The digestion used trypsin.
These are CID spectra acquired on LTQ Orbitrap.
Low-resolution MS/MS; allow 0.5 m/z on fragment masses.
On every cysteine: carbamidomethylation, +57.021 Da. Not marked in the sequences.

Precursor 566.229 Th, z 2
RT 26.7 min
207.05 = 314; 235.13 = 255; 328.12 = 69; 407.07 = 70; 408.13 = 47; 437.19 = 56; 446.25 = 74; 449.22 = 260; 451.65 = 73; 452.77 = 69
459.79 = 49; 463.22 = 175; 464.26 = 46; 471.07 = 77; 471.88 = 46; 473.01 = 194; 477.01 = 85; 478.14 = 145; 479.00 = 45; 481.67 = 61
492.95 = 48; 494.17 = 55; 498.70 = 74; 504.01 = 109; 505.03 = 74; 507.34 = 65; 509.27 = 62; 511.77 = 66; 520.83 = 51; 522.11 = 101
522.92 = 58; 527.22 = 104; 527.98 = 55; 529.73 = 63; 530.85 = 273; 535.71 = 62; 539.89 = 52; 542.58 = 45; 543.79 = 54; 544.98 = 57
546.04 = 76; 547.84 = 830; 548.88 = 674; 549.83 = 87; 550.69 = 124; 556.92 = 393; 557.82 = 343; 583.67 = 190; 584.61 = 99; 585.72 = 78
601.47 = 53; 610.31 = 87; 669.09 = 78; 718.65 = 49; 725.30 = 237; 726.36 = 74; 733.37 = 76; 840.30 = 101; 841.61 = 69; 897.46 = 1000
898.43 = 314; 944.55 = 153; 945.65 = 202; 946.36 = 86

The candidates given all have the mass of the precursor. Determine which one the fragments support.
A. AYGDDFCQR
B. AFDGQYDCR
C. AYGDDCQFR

Answer: A
How many b and y ions does each candidate match? 11 for A, 1 for B and 9 for C.

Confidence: 0.99
Assignments:
897.46,y(7)
556.92,p-H2O++
207.05,a(2)
898.43,y(7) isotope
530.85,y(8)++
449.22,y(7)++
235.13,b(2)
725.30,y(5)
463.22,y(3)
840.30,y(6)
522.11,b(5)
610.31,y(4)
446.25,y(3)-NH3
726.36,y(5) isotope
494.17,a(5)
464.26,y(3) isotope